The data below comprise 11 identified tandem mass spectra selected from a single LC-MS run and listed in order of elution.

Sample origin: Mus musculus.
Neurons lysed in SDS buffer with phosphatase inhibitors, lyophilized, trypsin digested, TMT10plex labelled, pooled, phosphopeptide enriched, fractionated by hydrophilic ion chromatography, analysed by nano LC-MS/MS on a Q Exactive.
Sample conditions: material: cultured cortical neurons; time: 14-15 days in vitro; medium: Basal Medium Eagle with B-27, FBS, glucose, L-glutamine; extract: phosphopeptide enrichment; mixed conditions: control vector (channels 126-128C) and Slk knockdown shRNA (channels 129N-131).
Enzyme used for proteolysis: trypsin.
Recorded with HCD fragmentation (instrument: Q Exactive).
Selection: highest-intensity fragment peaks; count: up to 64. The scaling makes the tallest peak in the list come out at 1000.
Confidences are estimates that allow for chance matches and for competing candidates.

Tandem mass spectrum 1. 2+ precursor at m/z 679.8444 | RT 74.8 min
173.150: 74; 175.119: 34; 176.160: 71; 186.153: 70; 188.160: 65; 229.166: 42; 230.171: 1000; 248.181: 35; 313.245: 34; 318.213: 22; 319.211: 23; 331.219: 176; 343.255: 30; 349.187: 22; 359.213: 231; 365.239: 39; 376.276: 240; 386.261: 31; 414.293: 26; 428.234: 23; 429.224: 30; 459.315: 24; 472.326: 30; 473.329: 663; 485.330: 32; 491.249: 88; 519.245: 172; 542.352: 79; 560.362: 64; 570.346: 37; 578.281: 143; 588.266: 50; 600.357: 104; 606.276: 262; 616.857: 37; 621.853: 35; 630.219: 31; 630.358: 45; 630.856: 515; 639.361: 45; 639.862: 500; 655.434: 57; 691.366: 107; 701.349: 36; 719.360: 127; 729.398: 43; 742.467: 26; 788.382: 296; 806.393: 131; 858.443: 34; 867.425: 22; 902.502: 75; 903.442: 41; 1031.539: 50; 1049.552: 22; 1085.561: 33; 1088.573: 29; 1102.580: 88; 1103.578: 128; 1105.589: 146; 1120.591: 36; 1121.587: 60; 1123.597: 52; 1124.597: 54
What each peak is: 376.276 (y1), 473.329 (y2), 359.213 (b1), 519.245 (b2), 606.276 (b3), 719.360 (b4), 542.352 (y3-98), 655.434 (y4-98), 742.467 (y5-98), 902.502 (y6-98), 588.266 (b3-18), 701.349 (b4-18), 788.382 (b5-98), 331.219 (a1), 491.249 (a2), 578.281 (a3), 691.366 (a4), 630.856 (precursor-98(2+)), 230.171 (intact tag)
Putative peptide: (tmt)-EC(cam)SLS(ph)PK(tmt) [99%]

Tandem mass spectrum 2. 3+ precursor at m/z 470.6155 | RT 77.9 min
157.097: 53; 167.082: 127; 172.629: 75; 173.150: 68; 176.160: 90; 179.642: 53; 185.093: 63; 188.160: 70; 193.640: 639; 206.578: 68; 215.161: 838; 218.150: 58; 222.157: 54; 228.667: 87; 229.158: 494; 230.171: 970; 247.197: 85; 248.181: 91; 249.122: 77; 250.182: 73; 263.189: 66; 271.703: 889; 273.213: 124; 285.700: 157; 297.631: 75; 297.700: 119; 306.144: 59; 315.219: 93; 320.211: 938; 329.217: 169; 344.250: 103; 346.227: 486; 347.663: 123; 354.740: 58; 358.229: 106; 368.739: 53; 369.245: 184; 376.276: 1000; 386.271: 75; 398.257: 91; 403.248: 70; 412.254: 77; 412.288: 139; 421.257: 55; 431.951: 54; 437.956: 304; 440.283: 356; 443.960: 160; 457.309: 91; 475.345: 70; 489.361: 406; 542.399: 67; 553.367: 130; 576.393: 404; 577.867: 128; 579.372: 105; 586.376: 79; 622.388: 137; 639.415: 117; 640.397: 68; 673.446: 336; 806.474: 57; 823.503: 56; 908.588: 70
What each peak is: 376.276 (y1), 489.361 (y2), 576.393 (y3), 673.446 (y4), 386.271 (b1), 193.640 (b1(2+)), 457.309 (b2), 229.158 (b2(2+)), 285.700 (b3(2+)), 440.283 (b2-17), 553.367 (b3-17), 639.415 (b4-98), 320.211 (b4-98(2+)), 368.739 (b5-98(2+)), 823.503 (b6-98), 412.254 (b6-98(2+)), 542.399 (a3), 437.956 (precursor-98(3+)), 157.097 (int. PS-28), 167.082 (int. PS-18), 185.093 (int. PS), 230.171 (intact tag)
Putative peptide: (tmt)-RAIS(ph)PSIK(tmt) [99%]

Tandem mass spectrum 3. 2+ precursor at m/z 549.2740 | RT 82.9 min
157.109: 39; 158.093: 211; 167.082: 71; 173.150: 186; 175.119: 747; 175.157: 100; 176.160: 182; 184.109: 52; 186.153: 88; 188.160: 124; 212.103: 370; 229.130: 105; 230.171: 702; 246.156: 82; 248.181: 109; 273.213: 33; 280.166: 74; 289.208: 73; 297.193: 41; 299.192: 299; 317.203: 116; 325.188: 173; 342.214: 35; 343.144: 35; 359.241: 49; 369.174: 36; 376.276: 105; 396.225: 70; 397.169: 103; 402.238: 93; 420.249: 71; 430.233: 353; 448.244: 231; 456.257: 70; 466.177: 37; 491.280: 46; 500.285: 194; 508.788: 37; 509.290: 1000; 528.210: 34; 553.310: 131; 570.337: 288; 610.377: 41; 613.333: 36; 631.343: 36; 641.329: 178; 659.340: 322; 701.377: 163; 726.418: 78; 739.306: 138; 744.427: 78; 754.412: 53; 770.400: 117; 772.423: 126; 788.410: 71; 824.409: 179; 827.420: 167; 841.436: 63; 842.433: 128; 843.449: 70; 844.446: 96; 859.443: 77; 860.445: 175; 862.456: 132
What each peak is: 175.119 (y1), 246.156 (y2), 359.241 (y3), 570.337 (y5), 701.377 (y6), 397.169 (b1), 528.210 (b2), 739.306 (b4), 157.109 (y1-18), 158.093 (y1-17), 229.130 (y2-17), 342.214 (y3-17), 456.257 (y4-17), 553.310 (y5-17), 430.233 (b2-98), 641.329 (b4-98), 754.412 (b5-98), 369.174 (a1), 500.285 (precursor-98(2+)), 325.188 (int. PNL), 343.144 (int. MPN), 396.225 (int. PNLA), 230.171 (intact tag)
Putative peptide: (tmt)-S(ph)MPNLAR [99%]

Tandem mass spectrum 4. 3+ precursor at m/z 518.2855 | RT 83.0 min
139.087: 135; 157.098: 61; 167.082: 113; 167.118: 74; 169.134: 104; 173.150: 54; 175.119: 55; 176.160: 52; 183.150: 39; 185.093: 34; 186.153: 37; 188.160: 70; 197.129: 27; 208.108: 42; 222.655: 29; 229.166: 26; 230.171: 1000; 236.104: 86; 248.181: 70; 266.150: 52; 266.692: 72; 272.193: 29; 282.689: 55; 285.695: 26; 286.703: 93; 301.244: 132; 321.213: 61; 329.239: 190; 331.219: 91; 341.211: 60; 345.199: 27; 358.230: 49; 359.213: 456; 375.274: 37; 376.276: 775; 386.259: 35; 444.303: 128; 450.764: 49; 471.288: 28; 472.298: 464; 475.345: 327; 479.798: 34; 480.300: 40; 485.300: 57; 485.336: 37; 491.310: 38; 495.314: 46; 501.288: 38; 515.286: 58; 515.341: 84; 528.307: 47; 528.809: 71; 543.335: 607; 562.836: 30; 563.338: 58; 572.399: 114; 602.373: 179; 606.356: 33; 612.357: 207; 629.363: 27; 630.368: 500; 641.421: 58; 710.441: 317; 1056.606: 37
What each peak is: 376.276 (y1), 475.345 (y2), 572.399 (y3), 286.703 (y3(2+)), 359.213 (b1), 472.298 (b2), 543.335 (b3), 630.368 (b4), 641.421 (y4-98), 321.213 (y4-98(2+)), 612.357 (b4-18), 331.219 (a1), 444.303 (a2), 515.341 (a3), 602.373 (a4), 157.098 (int. SP-28), 167.082 (int. SP-18), 169.134 (int. PV-28), 185.093 (int. SP), 197.129 (int. PV), 230.171 (intact tag)
Putative peptide: (tmt)-EIASPSS(ph)PVK(tmt) [98%]

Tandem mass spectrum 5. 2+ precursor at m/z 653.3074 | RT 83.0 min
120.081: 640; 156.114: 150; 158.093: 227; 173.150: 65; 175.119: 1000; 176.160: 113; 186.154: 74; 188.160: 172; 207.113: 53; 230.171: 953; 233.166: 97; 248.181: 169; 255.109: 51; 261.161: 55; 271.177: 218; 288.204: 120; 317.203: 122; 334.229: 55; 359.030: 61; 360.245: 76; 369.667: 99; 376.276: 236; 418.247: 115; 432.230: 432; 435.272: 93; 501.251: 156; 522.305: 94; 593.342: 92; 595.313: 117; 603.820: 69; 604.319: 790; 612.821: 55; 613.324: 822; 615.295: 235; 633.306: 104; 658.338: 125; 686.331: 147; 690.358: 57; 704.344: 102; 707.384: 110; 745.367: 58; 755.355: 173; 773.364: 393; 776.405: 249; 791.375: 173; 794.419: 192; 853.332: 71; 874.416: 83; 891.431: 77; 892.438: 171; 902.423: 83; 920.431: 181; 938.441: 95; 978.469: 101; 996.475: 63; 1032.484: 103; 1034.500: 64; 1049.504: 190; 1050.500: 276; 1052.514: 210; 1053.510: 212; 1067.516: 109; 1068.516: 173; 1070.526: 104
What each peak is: 175.119 (y1), 288.204 (y2), 435.272 (y3), 522.305 (y4), 593.342 (y5), 707.384 (y6), 317.203 (b1), 432.230 (b2), 158.093 (y1-17), 271.177 (y2-17), 418.247 (y3-17), 690.358 (y6-17), 776.405 (y7-98), 891.431 (y8-98), 501.251 (b3-98), 615.295 (b4-98), 686.331 (b5-98), 773.364 (b6-98), 853.332 (b6-18), 920.431 (b7-98), 604.319 (precursor-98(2+)), 233.166 (int. FL-28), 261.161 (int. FL), 120.081 (immonium F), 230.171 (intact tag)
Putative peptide: (tmt)-SDS(ph)NASFLR [99%]

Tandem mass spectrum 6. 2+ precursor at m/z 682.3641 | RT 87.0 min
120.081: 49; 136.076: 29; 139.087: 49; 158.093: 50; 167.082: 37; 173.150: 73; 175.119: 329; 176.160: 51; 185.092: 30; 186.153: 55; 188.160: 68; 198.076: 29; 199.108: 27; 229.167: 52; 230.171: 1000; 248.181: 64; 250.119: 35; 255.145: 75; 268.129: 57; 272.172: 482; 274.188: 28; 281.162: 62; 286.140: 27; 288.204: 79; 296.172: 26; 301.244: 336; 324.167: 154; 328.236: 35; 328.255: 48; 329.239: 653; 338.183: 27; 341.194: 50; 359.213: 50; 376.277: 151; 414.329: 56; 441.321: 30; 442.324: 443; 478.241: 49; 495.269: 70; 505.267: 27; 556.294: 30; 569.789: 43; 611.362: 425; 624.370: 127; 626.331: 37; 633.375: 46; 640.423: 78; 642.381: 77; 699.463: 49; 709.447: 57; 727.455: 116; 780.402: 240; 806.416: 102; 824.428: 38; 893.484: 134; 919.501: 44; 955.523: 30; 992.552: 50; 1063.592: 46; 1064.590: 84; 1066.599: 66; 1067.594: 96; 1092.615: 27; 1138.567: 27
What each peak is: 175.119 (y1), 272.172 (y2), 329.239 (b1), 442.324 (b2), 640.423 (b4), 727.455 (b5), 158.093 (y1-17), 255.145 (y2-17), 341.194 (y3-98), 626.331 (y6-98), 824.428 (y8-98), 709.447 (b5-18), 301.244 (a1), 414.329 (a2), 699.463 (a5), 633.375 (precursor-98(2+)), 167.082 (int. SP-18), 185.092 (int. SP), 199.108 (int. PT), 268.129 (int. PTS-18), 286.140 (int. PTS), 230.171 (intact tag)
Putative peptide: (tmt)-VLPTSPTS(ph)PR [98%]

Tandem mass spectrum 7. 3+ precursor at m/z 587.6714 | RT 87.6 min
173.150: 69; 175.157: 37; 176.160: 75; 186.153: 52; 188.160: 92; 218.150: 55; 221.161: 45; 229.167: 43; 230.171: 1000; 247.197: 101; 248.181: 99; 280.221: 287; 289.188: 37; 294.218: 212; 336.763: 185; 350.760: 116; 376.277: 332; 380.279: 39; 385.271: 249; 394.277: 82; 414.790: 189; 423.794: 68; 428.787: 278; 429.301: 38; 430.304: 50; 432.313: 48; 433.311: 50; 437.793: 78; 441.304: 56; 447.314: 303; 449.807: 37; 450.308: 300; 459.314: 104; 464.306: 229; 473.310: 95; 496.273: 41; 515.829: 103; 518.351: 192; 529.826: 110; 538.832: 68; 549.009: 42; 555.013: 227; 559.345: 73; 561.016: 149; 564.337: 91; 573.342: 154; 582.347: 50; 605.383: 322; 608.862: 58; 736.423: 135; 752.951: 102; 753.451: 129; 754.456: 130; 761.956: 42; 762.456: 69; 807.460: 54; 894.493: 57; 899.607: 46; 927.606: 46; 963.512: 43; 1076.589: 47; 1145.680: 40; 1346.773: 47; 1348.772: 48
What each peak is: 376.277 (y1), 447.314 (y2), 518.351 (y3), 605.383 (y4), 736.423 (y5), 807.460 (y6), 894.493 (y7), 294.218 (b1(2+)), 350.760 (b2(2+)), 429.301 (y2-18), 963.512 (y8-98), 385.271 (b3-98(2+)), 428.787 (b4-98(2+)), 927.606 (b5-98), 464.306 (b5-98(2+)), 529.826 (b6-98(2+)), 1145.680 (b7-98), 573.342 (b7-98(2+)), 608.862 (b8-98(2+)), 555.013 (precursor-98(3+)), 230.171 (intact tag)
Putative peptide: (tmt)-K(tmt)LS(ph)SAMSAAK(tmt) [85%]; else (tmt)-K(tmt)LSS(ph)AMSAAK(tmt) [15%]
Positional isomers that this scan does not fully resolve.

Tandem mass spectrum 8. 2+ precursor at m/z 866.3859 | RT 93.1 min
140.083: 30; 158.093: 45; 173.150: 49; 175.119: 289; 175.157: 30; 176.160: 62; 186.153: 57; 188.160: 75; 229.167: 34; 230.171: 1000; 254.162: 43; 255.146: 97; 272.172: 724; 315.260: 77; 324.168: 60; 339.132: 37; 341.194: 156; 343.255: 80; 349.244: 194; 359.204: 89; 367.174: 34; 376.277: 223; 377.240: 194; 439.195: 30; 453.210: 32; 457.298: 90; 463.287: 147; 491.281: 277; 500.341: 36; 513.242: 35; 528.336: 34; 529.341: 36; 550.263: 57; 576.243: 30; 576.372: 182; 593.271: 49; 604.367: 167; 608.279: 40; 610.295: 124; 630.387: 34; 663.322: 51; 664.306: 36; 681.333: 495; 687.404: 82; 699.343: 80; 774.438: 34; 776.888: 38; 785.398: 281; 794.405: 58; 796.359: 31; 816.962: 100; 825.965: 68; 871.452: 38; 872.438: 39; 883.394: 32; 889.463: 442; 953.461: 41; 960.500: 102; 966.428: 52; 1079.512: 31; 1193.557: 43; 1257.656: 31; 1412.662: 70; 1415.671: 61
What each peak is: 175.119 (y1), 272.172 (y2), 377.240 (b1), 491.281 (b2), 604.367 (b3), 953.461 (b6), 158.093 (y1-17), 254.162 (y2-18), 255.146 (y2-17), 341.194 (y3-98), 513.242 (y5-98), 610.295 (y6-98), 681.333 (y7-98), 796.359 (y8-98), 883.394 (y9-98), 687.404 (b4-64), 774.438 (b5-64), 889.463 (b6-64), 960.500 (b7-64), 349.244 (a1), 463.287 (a2), 576.372 (a3), 230.171 (intact tag)
Putative peptide: (tmt)-FNLM(ox)SDAPGDS(ph)PR [99%]

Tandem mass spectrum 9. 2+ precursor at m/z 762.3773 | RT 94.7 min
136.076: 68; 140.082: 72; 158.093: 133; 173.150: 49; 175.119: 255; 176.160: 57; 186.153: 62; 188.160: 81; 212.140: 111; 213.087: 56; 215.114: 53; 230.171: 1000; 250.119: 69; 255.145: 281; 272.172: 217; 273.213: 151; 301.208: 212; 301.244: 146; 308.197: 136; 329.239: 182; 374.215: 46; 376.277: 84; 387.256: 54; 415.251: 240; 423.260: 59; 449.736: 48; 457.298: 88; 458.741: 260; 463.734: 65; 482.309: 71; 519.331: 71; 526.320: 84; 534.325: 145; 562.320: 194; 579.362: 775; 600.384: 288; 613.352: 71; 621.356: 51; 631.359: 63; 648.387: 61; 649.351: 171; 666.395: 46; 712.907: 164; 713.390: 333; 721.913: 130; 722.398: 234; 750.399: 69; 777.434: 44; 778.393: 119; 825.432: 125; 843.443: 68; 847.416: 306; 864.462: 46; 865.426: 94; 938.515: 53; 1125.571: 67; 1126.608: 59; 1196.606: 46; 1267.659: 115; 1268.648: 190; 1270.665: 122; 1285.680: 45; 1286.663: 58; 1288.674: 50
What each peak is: 175.119 (y1), 272.172 (y2), 482.309 (y4), 579.362 (y5), 301.208 (b1), 415.251 (b2), 562.320 (b3), 649.351 (b4), 778.393 (b5), 158.093 (y1-17), 255.145 (y2-17), 648.387 (y6-98), 777.434 (y7-98), 864.462 (y8-98), 1125.571 (y10-98), 847.416 (b6-98), 273.213 (a1), 387.256 (a2), 534.325 (a3), 621.356 (a4), 750.399 (a5), 713.390 (precursor-98(2+)), 308.197 (int. PPL), 230.171 (intact tag)
Putative peptide: (tmt)-ANFSES(ph)PPLPR [99%]

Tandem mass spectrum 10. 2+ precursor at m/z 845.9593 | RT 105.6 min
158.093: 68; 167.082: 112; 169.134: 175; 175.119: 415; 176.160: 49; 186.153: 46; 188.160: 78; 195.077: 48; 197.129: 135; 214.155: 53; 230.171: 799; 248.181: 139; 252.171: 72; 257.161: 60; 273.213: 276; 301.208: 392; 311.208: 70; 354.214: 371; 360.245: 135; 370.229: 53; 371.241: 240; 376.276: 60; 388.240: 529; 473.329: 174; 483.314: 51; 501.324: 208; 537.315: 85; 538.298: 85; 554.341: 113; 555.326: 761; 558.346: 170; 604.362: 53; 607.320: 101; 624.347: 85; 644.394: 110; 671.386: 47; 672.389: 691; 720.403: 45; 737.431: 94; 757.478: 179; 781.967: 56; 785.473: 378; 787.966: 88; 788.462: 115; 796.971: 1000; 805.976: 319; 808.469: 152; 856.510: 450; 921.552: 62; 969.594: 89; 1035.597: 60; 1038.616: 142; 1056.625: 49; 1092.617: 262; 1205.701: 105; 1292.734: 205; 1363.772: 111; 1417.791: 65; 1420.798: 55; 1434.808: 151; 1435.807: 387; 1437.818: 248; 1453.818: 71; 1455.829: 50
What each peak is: 175.119 (y1), 371.241 (y3), 555.326 (y5), 301.208 (b1), 388.240 (b2), 501.324 (b3), 558.346 (b4), 672.389 (b5), 785.473 (b6), 856.510 (b7), 969.594 (b8), 158.093 (y1-17), 257.161 (y2-17), 354.214 (y3-17), 537.315 (y5-18), 538.298 (y5-17), 624.347 (y6-98), 737.431 (y7-98), 808.469 (y8-98), 921.552 (y9-98), 1035.597 (y10-98), 1092.617 (y11-98), 1205.701 (y12-98), 1292.734 (y13-98), 370.229 (b2-18), 483.314 (b3-18), 1038.616 (b9-98), 273.213 (a1), 360.245 (a2), 473.329 (a3), 644.394 (a5), 757.478 (a6), 796.971 (precursor-98(2+)), 169.134 (int. PV-28), 197.129 (int. PV), 230.171 (intact tag)
Putative peptide: (tmt)-ASIGNIALS(ph)PSPVR [98%]

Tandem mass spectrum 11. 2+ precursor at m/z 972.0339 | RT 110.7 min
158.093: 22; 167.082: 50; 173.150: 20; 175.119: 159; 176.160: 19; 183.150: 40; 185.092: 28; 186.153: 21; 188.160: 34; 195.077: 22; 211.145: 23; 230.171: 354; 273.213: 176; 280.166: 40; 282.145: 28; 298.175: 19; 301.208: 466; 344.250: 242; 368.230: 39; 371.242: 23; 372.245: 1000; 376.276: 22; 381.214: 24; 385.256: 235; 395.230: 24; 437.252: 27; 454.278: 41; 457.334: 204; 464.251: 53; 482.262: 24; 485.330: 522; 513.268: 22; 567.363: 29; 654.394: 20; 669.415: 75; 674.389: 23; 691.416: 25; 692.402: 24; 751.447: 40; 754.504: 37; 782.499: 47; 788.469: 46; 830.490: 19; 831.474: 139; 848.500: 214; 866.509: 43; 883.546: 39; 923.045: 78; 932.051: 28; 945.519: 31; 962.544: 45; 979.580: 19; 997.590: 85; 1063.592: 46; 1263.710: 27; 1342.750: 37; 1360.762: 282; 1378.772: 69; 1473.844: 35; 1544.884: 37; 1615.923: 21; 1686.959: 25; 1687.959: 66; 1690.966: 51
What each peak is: 175.119 (y1), 385.256 (y3), 301.208 (b1), 372.245 (b2), 485.330 (b3), 669.415 (b5), 782.499 (b6), 883.546 (b7), 997.590 (b8), 158.093 (y1-17), 368.230 (y3-17), 454.278 (y4-98), 567.363 (y5-98), 654.394 (y6-98), 751.447 (y7-98), 848.500 (y8-98), 962.544 (y9-98), 1063.592 (y10-98), 1263.710 (y12-98), 1360.762 (y13-98), 1473.844 (y14-98), 1544.884 (y15-98), 979.580 (b8-18), 273.213 (a1), 344.250 (a2), 457.334 (a3), 754.504 (a6), 923.045 (precursor-98(2+)), 167.082 (int. PS-18), 183.150 (int. LP-28), 185.092 (int. PS), 211.145 (int. LP), 280.166 (int. LPS-18), 282.145 (int. PPS), 298.175 (int. LPS), 395.230 (int. PPSL), 513.268 (int. PSLTN), 230.171 (intact tag)
Putative peptide: (tmt)-AALPSLTNPPSLS(ph)PIR [98%]